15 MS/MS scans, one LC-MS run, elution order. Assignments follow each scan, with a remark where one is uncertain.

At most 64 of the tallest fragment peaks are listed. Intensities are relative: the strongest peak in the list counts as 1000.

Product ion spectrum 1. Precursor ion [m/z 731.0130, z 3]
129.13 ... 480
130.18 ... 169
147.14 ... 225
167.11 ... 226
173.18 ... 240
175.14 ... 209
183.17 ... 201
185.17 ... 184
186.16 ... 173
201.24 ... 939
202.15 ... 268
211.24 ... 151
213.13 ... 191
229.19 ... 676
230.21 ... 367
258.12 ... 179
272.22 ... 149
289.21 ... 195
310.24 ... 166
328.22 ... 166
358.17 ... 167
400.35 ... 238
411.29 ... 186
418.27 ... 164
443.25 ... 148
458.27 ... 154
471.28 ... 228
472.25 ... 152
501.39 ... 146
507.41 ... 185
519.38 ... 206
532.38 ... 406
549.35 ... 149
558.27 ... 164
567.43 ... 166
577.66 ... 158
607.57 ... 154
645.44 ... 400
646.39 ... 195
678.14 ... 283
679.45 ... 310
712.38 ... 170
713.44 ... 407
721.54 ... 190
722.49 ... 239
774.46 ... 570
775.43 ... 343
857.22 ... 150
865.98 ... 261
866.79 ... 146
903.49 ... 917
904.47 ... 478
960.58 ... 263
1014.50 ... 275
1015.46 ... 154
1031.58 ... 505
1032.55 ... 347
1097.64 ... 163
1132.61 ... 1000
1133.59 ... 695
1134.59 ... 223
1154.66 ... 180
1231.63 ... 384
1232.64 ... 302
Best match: NSGTTPSYQTGPATDH[Carbamidomethyl]TLGTK
Match probability: 0.75
Lower-ranked matches: another sequence or form [0.25]
Interpreted peaks: [(147.14, "y1"), (418.27, "y4"), (519.38, "y5"), (713.44, "y6"), (1097.64, "y10"), (549.35, "y10^2"), (1154.66, "y11"), (865.98, "y16^2"), (558.27, "b6"), (129.13, "y1-H2O"), (400.35, "y4-H2O"), (185.17, "b2-NH3"), (443.25, "b5-H2O"), (577.66, "y11^2 or y16^3"), (645.44, "b7 or y18^3")]

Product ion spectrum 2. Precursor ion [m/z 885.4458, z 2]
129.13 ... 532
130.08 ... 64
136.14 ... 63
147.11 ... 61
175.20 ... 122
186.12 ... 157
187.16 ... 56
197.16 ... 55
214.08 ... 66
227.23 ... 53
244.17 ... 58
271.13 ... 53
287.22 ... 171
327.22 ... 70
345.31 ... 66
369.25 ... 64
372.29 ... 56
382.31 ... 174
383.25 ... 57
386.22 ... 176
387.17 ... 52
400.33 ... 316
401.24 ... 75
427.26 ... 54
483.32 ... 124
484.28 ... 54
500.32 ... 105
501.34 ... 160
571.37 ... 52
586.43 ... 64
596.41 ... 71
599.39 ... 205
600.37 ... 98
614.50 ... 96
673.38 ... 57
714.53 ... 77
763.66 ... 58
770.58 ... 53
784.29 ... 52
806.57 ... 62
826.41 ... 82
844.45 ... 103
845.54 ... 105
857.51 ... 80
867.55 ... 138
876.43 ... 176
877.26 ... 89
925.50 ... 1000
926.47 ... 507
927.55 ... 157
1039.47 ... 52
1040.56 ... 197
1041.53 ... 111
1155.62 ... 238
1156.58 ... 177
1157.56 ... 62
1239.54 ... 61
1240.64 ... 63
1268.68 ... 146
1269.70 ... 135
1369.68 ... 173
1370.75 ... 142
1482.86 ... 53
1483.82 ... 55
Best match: TGKLTLDDPNDVNPNR as its M+1 isotope
Match probability: 0.99
Monoisotopic mass: 1767.8751 Da; Explained intensity: 66%; Bonds covered: 11 of 15
Interpreted peaks: [(175.20, "y1"), (386.22, "y3"), (500.32, "y4"), (599.39, "y5"), (714.53, "y6"), (925.50, "y8"), (1040.56, "y9"), (1155.62, "y10"), (1268.68, "y11"), (1369.68, "y12"), (1482.86, "y13"), (287.22, "b3"), (400.33, "b4"), (501.34, "b5"), (614.50, "b6"), (844.45, "b8"), (1269.70, "b12"), (271.13, "y2-H2O"), (369.25, "y3-NH3"), (382.31, "b4-H2O"), (596.41, "b6-H2O"), (826.41, "b8-H2O"), (372.29, "a4"), (586.43, "a6"), (483.32, "b5-H2O or y4-NH3"), (387.17, "y3+i"), (401.24, "b4+i"), (600.37, "y5+i"), (926.47, "y8+i"), (1041.53, "y9+i"), (1156.58, "y10+i"), (1370.75, "y12+i"), (1483.82, "y13+i")]

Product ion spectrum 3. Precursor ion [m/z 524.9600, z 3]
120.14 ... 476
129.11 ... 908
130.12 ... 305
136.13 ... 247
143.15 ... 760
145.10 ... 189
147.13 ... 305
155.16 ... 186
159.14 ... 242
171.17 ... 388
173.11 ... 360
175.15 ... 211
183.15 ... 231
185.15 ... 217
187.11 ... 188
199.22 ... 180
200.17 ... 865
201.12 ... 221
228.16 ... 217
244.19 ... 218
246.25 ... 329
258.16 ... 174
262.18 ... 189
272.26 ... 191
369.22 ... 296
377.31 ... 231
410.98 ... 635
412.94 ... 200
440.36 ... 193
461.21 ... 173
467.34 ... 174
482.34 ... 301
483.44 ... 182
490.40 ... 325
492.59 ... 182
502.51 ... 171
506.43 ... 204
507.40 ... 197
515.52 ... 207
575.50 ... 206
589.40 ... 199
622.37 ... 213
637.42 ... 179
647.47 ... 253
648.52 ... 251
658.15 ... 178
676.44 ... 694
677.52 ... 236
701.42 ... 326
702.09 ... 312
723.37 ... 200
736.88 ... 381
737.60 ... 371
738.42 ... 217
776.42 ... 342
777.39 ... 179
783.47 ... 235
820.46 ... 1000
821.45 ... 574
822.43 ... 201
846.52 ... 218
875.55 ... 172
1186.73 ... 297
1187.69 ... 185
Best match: VASKGPGEGISVLTEK as its M+1 isotope
Match probability: 0.99
Monoisotopic mass: 1570.8566 Da; Explained intensity: 34%; Bonds covered: 11 of 15
Interpreted peaks: [(147.13, "y1"), (377.31, "y3"), (490.40, "y4"), (589.40, "y5"), (676.44, "y6"), (846.52, "y8"), (1186.73, "y12"), (658.15, "y13^2"), (701.42, "y14^2"), (736.88, "y15^2"), (171.17, "b2"), (258.16, "b3"), (783.47, "b9"), (492.59, "b11^2"), (129.11, "y1-H2O"), (369.22, "b4-NH3"), (143.15, "a2"), (677.52, "y6+i"), (1187.69, "y12+i")]

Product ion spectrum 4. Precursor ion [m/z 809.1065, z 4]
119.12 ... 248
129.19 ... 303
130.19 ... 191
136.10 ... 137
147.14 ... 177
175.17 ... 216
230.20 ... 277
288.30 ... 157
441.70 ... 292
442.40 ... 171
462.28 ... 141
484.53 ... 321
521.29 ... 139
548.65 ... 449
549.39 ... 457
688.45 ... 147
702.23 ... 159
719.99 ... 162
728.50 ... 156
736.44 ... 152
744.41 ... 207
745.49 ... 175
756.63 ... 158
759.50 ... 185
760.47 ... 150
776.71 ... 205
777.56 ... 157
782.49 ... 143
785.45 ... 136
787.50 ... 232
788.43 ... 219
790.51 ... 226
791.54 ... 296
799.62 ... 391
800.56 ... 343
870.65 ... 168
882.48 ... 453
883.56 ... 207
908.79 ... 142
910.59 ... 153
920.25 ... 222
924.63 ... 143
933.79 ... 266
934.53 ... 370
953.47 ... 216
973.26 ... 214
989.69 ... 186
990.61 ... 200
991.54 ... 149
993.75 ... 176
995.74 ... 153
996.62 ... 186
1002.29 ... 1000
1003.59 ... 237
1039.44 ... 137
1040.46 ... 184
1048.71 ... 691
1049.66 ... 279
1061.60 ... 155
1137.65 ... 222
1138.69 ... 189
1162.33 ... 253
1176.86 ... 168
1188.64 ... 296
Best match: TQSSNRADEEEFVSERDDPSAPGHEWEK as its M+1 isotope
Match probability: 0.98
Monoisotopic mass: 3231.3977 Da; Explained intensity: 30%; Bonds covered: 14 of 27
Interpreted peaks: [(147.14, "y1"), (462.28, "y3"), (728.50, "y5"), (785.45, "y6"), (882.48, "y7"), (953.47, "y8"), (1040.46, "y9"), (1137.65, "y10"), (870.65, "y15^2"), (920.25, "y16^2"), (993.75, "y17^2"), (230.20, "b2"), (989.69, "b9"), (933.79, "b16^2"), (1048.71, "b18^2"), (129.19, "y1-H2O"), (924.63, "b16-H2O^2 or b25^3"), (883.56, "y7+i"), (1138.69, "y10+i")]

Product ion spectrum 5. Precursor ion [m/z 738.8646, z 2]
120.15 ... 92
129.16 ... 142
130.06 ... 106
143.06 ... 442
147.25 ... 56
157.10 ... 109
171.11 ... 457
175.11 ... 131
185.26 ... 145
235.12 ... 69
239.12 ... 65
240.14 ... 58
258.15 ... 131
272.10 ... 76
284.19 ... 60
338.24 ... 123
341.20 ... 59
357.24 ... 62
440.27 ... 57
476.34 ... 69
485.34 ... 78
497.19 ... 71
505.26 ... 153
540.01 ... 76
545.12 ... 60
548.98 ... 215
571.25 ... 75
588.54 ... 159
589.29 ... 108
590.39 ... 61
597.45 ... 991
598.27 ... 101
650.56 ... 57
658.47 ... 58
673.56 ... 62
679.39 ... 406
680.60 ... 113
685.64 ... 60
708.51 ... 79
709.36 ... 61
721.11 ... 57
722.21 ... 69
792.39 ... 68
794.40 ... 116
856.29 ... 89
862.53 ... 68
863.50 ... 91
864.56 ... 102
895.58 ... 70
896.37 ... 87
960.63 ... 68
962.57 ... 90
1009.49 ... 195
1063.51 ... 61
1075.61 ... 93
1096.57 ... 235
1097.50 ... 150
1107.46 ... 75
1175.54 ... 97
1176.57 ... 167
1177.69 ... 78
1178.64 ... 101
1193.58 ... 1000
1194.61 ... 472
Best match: GLLPSNTDH[Carbamidomethyl]FYR
Match probability: 0.75
Lower-ranked matches: another sequence or form [0.25]
Interpreted peaks: [(175.11, "y1"), (338.24, "y2"), (485.34, "y3"), (679.39, "y4"), (794.40, "y5"), (895.58, "y6"), (1009.49, "y7"), (505.26, "y7^2"), (1096.57, "y8"), (548.98, "y8^2"), (1193.58, "y9"), (597.45, "y9^2"), (171.11, "b2"), (284.19, "b3"), (157.10, "y1-H2O"), (1175.54, "y9-H2O"), (1176.57, "y9-NH3"), (588.54, "y9-H2O^2"), (143.06, "a2"), (440.27, "a5"), (120.15, "imm F"), (1097.50, "y8+i"), (1177.69, "y9-NH3+i"), (1194.61, "y9+i")]

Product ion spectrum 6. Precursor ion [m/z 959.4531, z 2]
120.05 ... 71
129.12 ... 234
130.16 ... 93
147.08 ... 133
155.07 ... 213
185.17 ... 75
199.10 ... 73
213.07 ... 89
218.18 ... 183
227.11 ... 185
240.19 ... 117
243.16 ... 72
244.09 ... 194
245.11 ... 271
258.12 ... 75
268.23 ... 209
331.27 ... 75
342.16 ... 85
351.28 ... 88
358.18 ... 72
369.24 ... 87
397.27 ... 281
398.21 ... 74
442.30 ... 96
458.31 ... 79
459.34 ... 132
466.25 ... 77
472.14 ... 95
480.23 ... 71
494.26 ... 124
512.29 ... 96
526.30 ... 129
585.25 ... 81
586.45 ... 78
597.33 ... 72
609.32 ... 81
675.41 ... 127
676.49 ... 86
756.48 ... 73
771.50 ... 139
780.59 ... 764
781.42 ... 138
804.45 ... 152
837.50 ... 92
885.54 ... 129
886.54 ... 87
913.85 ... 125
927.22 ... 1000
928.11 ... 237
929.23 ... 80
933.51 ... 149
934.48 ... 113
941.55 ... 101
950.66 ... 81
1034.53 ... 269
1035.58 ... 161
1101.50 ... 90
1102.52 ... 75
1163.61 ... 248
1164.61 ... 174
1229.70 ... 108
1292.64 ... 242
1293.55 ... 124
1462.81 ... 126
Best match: EDLPGLEETEETDQIAK as its M+1 isotope
Match probability: 0.99
Monoisotopic mass: 1915.8898 Da; Explained intensity: 46%; Bonds covered: 14 of 16
Interpreted peaks: [(147.08, "y1"), (218.18, "y2"), (331.27, "y3"), (459.34, "y4"), (675.41, "y6"), (804.45, "y7"), (933.51, "y8"), (1034.53, "y9"), (1163.61, "y10"), (1292.64, "y11"), (1462.81, "y13"), (780.59, "y14^2"), (245.11, "b2"), (358.18, "b3"), (512.29, "b5"), (129.12, "y1-H2O"), (442.30, "y4-NH3"), (458.31, "y8-H2O^2"), (227.11, "b2-H2O"), (494.26, "b5-H2O"), (597.33, "a6"), (934.48, "y8+i"), (1035.58, "y9+i"), (1164.61, "y10+i"), (1293.55, "y11+i")]

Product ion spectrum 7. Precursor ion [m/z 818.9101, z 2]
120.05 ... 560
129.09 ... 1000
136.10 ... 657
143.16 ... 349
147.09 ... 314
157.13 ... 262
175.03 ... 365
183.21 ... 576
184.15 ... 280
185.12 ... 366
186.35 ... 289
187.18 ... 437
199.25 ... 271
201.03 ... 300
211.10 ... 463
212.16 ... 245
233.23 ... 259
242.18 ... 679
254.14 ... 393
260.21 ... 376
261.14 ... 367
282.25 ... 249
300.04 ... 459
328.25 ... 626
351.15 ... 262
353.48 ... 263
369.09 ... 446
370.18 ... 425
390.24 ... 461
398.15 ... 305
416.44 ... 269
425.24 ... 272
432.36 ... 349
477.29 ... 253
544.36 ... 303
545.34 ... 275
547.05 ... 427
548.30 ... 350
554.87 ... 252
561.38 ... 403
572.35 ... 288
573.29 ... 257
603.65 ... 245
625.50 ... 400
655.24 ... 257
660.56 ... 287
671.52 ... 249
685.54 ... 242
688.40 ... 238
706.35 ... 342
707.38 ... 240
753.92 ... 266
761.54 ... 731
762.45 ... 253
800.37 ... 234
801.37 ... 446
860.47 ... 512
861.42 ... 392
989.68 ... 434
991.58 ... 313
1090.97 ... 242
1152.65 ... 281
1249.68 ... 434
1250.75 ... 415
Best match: EGISPYEVTIDGDIK as its M+1 isotope
Match probability: 0.99
Monoisotopic mass: 1634.8039 Da; Explained intensity: 36%; Bonds covered: 12 of 14
Interpreted peaks: [(147.09, "y1"), (260.21, "y2"), (432.36, "y4"), (660.56, "y6"), (761.54, "y7"), (860.47, "y8"), (989.68, "y9"), (1152.65, "y10"), (1249.68, "y11"), (625.50, "y11^2"), (753.92, "y14^2"), (187.18, "b2"), (300.04, "b3"), (129.09, "y1-H2O"), (242.18, "y2-H2O"), (282.25, "b3-H2O"), (136.10, "imm Y"), (762.45, "y7+i"), (1250.75, "y11+i")]

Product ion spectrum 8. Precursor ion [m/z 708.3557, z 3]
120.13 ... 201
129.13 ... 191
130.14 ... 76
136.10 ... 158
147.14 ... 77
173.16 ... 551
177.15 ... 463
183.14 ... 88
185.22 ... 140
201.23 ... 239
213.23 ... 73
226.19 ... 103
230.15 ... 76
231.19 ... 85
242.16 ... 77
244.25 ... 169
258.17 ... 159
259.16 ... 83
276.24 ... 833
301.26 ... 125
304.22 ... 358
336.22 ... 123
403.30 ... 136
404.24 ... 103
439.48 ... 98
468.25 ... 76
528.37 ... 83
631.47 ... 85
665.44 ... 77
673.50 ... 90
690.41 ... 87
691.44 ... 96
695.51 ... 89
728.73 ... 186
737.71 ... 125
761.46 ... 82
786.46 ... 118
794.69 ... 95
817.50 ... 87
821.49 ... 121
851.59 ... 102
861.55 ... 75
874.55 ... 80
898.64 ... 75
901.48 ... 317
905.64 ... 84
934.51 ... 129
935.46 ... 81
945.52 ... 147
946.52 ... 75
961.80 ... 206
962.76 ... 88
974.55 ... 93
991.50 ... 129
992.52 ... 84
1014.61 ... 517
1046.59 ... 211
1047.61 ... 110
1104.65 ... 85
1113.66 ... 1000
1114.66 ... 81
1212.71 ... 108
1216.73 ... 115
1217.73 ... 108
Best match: SLGYDIQEGITGAADKVC[Carbamidomethyl]PK as its M+1 isotope
Match probability: 0.99
Monoisotopic mass: 2121.0412 Da; Explained intensity: 32%; Bonds covered: 11 of 19
Interpreted peaks: [(147.14, "y1"), (244.25, "y2"), (404.24, "y3"), (631.47, "y5"), (817.50, "y7"), (945.52, "y9"), (1046.59, "y10"), (1216.73, "y12"), (673.50, "y13^2"), (961.80, "y18^2"), (201.23, "b2"), (258.17, "b3"), (129.13, "y1-H2O"), (226.19, "y2-H2O"), (183.14, "b2-H2O"), (403.30, "b4-H2O"), (173.16, "a2"), (230.15, "a3"), (737.71, "y14^2 or b15-H2O^2"), (136.10, "imm Y"), (1047.61, "y10+i"), (1217.73, "y12+i")]

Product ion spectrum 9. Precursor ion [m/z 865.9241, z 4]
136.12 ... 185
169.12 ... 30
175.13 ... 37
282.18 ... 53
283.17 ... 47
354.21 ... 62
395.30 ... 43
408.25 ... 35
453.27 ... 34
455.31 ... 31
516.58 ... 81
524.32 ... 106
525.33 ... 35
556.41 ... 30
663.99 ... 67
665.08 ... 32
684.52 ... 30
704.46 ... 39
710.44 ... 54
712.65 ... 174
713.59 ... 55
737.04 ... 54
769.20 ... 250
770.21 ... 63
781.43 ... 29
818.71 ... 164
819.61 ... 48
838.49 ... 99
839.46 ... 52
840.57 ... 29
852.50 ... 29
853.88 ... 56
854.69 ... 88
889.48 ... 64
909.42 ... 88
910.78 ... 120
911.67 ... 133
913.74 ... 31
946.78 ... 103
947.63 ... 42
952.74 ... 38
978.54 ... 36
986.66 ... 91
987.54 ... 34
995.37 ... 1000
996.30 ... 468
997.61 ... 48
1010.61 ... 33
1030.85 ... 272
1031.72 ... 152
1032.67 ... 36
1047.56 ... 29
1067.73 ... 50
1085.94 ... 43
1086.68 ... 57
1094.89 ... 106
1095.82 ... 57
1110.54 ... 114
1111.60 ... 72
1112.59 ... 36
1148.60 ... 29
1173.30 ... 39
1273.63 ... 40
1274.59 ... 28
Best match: SH[Carbamidomethyl]LEWQASGGYQAPANAVLGGYDNGRPVYVAR
Match probability: 0.35
Lower-ranked matches: [Carbamidomethyl]-SHLEWQASGGYQAPANAVLGGYDNGRPVYVAR [0.35]; another sequence or form [0.30]
Same sequence; the site is what is uncertain.
Interpreted peaks, assuming the first: [(175.13, "y1"), (704.46, "y6"), (516.58, "y9^2"), (712.65, "y13^2"), (769.20, "y14^2"), (818.71, "y15^2"), (910.78, "y17^2"), (946.78, "y18^2"), (995.37, "y19^2"), (1030.85, "y20^2"), (1094.89, "y21^2"), (282.18, "b2"), (395.30, "b3"), (524.32, "b4"), (710.44, "b5"), (838.49, "b6"), (909.42, "b7"), (455.31, "b7^2"), (1110.54, "b10"), (1273.63, "b11"), (737.04, "b13^2"), (978.54, "b8-H2O"), (136.12, "imm Y"), (525.33, "b4+i"), (839.46, "b6+i"), (1111.60, "b10+i"), (1274.59, "b11+i")]

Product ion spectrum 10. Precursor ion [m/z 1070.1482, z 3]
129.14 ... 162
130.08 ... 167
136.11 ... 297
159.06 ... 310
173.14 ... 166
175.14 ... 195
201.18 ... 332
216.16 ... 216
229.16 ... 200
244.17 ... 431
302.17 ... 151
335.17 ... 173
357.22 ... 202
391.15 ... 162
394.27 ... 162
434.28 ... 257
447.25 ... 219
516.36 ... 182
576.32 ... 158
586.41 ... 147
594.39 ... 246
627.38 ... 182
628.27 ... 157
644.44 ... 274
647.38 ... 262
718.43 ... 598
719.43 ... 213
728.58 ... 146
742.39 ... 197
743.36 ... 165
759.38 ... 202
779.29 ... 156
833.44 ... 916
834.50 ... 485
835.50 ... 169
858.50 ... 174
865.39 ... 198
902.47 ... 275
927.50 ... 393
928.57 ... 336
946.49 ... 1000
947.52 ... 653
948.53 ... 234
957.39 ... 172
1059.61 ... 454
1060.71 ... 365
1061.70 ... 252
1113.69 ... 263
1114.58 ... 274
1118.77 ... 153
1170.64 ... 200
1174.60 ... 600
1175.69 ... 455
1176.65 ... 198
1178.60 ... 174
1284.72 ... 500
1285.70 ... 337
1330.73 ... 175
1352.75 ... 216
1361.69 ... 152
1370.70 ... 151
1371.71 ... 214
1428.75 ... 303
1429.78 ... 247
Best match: VEVYHNGQWGTVC[Carbamidomethyl]DDSWDIIDANVVC[Carbamidomethyl]R as its M+1 isotope
Match probability: 0.99
Monoisotopic mass: 3206.4186 Da; Explained intensity: 53%; Bonds covered: 15 of 26
Interpreted peaks: [(175.14, "y1"), (335.17, "y2"), (434.28, "y3"), (647.38, "y5"), (718.43, "y6"), (833.44, "y7"), (946.49, "y8"), (1059.61, "y9"), (1174.60, "y10"), (229.16, "b2"), (742.39, "b6"), (927.50, "b8"), (1113.69, "b9"), (1170.64, "b10"), (1370.70, "b12"), (516.36, "y4-NH3"), (1352.75, "b12-H2O"), (201.18, "a2"), (136.11, "imm Y"), (159.06, "imm W"), (719.43, "y6+i"), (834.50, "y7+i"), (947.52, "y8+i"), (1060.71, "y9+i"), (1175.69, "y10+i")]

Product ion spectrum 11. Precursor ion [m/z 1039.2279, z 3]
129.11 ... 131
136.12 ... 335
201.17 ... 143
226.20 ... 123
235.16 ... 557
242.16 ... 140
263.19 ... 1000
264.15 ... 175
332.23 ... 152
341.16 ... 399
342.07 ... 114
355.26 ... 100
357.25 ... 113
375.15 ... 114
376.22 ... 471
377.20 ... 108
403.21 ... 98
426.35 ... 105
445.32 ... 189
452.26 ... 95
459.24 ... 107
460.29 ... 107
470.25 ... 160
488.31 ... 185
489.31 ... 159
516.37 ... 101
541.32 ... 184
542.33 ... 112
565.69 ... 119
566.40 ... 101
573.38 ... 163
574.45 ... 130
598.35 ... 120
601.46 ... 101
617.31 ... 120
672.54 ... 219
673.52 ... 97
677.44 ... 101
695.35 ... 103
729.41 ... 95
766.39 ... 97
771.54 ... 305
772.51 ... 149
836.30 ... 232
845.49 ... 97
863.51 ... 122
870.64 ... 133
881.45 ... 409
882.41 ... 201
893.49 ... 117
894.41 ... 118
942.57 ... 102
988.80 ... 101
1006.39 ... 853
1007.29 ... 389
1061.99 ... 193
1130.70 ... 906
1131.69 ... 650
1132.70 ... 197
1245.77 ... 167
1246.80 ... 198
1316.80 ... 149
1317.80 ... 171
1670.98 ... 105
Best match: VYIISATDLQPQDPSGLADPYVVVQLGKK as its M+1 isotope
Match probability: 0.98
Monoisotopic mass: 3113.6649 Da; Explained intensity: 56%; Bonds covered: 16 of 28
Interpreted peaks: [(332.23, "y3"), (445.32, "y4"), (573.38, "y5"), (672.54, "y6"), (771.54, "y7"), (870.64, "y8"), (1130.70, "y10"), (1245.77, "y11"), (1316.80, "y12"), (1670.98, "y16"), (836.30, "y16^2"), (893.49, "y17^2"), (1006.39, "y19^2"), (263.19, "b2"), (376.22, "b3"), (863.51, "b8"), (601.46, "b11^2"), (129.11, "y1-H2O"), (845.49, "b8-H2O"), (235.16, "a2"), (136.12, "imm Y"), (377.20, "b3+i"), (673.52, "y6+i"), (772.51, "y7+i"), (1131.69, "y10+i")]

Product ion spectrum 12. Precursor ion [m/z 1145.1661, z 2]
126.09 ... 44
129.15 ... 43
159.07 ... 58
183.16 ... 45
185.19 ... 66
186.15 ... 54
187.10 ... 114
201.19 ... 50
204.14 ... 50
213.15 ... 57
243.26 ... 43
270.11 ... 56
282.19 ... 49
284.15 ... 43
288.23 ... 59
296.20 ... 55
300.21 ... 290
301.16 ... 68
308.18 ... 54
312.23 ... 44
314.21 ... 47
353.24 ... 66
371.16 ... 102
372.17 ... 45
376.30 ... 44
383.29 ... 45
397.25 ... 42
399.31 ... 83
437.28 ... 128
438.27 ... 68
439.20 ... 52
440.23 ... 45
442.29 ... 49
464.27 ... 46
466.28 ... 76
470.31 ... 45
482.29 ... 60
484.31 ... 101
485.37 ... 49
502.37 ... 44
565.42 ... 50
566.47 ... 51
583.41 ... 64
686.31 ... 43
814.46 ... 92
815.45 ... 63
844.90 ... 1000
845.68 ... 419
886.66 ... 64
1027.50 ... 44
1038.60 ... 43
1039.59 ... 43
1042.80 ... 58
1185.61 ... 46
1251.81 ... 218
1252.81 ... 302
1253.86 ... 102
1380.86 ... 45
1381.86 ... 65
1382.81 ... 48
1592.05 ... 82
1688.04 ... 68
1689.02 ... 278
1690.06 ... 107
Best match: SVLVTTPPIEPLQVTATVLGPR as its M+1 isotope
Match probability: 0.85
Lower-ranked matches: another sequence or form [0.15]
Monoisotopic mass: 2287.3151 Da; Explained intensity: 39%; Bonds covered: 8 of 21
Interpreted peaks: [(442.29, "y4"), (814.46, "y8"), (1251.81, "y12"), (1380.86, "y13"), (1688.04, "y16"), (844.90, "y16^2"), (187.10, "b2"), (300.21, "b3"), (399.31, "b4"), (312.23, "y3-NH3"), (282.19, "b3-H2O"), (482.29, "b5-H2O"), (583.41, "b6-H2O"), (159.07, "a2"), (371.16, "a4")]

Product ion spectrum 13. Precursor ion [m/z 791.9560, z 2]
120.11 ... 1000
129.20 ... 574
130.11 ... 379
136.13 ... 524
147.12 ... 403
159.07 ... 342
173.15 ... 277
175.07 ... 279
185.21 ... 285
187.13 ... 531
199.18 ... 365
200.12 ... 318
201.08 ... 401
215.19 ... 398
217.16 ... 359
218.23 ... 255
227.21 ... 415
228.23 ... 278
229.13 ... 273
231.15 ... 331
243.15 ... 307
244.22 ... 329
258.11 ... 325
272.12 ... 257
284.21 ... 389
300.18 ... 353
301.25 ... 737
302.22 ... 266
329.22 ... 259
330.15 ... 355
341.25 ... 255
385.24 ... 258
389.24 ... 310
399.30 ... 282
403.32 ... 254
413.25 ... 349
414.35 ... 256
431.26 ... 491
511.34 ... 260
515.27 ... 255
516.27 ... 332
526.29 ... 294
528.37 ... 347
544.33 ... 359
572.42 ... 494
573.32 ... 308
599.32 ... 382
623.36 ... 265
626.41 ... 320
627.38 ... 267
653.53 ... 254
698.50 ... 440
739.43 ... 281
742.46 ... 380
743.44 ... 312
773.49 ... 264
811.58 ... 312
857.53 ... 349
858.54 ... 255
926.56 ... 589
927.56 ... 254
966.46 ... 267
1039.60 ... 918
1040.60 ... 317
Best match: none found

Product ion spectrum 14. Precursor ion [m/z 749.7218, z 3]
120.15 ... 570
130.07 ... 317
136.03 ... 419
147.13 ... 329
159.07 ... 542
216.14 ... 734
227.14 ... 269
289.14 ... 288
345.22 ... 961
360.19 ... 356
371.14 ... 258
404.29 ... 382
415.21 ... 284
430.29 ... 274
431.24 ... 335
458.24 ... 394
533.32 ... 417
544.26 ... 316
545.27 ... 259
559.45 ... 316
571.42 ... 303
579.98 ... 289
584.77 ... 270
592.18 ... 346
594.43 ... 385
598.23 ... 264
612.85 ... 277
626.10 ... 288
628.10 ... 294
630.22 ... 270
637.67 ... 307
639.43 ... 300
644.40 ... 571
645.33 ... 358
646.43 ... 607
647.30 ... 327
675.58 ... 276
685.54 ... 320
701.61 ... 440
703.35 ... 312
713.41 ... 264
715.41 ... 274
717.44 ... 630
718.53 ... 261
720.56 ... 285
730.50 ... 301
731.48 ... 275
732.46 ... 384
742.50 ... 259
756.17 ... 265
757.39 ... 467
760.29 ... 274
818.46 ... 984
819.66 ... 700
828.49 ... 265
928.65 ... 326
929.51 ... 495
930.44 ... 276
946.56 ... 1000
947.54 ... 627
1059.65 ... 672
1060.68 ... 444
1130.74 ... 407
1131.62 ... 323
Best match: SQEIWLAC[Carbamidomethyl]QALQTAIESGIK as its M+1 isotope
Match probability: 0.99
Monoisotopic mass: 2245.1413 Da; Explained intensity: 49%; Bonds covered: 16 of 19
Interpreted peaks: [(147.13, "y1"), (404.29, "y4"), (533.32, "y5"), (646.43, "y6"), (717.44, "y7"), (818.46, "y8"), (946.56, "y9"), (1059.65, "y10"), (1130.74, "y11"), (630.22, "y12^2"), (216.14, "b2"), (345.22, "b3"), (458.24, "b4"), (644.40, "b5"), (757.39, "b6"), (828.49, "b7"), (594.43, "b10^2"), (430.29, "a4"), (159.07, "imm W"), (647.30, "y6+i"), (718.53, "y7+i"), (947.54, "y9+i"), (1060.68, "y10+i"), (1131.62, "y11+i")]

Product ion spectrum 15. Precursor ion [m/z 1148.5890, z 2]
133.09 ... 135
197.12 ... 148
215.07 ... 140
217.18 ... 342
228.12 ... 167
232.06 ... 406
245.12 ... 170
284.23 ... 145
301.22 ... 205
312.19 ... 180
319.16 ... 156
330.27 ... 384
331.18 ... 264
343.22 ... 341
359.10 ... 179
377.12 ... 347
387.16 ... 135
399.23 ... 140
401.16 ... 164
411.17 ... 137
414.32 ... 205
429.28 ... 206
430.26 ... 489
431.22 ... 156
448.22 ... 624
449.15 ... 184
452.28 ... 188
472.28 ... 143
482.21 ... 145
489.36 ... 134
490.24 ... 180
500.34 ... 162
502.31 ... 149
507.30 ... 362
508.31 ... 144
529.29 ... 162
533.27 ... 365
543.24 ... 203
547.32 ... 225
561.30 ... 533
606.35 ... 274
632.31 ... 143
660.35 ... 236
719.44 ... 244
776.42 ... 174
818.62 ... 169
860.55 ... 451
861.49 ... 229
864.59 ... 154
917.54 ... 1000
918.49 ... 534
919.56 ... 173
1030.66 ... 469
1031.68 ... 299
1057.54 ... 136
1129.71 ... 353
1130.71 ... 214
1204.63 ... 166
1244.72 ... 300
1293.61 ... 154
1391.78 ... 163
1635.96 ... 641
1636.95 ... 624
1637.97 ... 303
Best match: AC[Carbamidomethyl]SEIVPFFDVLGPTTFAPVK as its M+1 isotope
Match probability: 0.99
Monoisotopic mass: 2294.1657 Da; Explained intensity: 59%; Bonds covered: 12 of 20
Interpreted peaks: [(343.22, "y3"), (414.32, "y4"), (860.55, "y8"), (917.54, "y9"), (1030.66, "y10"), (1129.71, "y11"), (1244.72, "y12"), (1391.78, "y13"), (1635.96, "y15"), (818.62, "y15^2"), (232.06, "b2"), (319.16, "b3"), (448.22, "b4"), (660.35, "b6"), (228.12, "y2-H2O"), (215.07, "b2-NH3"), (301.22, "b3-H2O"), (430.26, "b4-H2O"), (543.24, "b5-H2O"), (533.27, "a5"), (632.31, "a6"), (561.30, "b5 or y5"), (431.22, "b4-H2O+i"), (449.15, "b4+i"), (861.49, "y8+i"), (918.49, "y9+i"), (1031.68, "y10+i"), (1130.71, "y11+i"), (1636.95, "y15+i")]

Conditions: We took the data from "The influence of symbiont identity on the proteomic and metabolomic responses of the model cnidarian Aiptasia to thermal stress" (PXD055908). Sample organism: Exaiptasia diaphana. Conditions of this sample: material: host tissue fraction (symbionts removed). The protease here was trypsin. The measurements used Orbitrap Fusion Lumos as the mass spectrometer and HCD for fragmentation. Fragment m/z values are accurate only to about 0.5.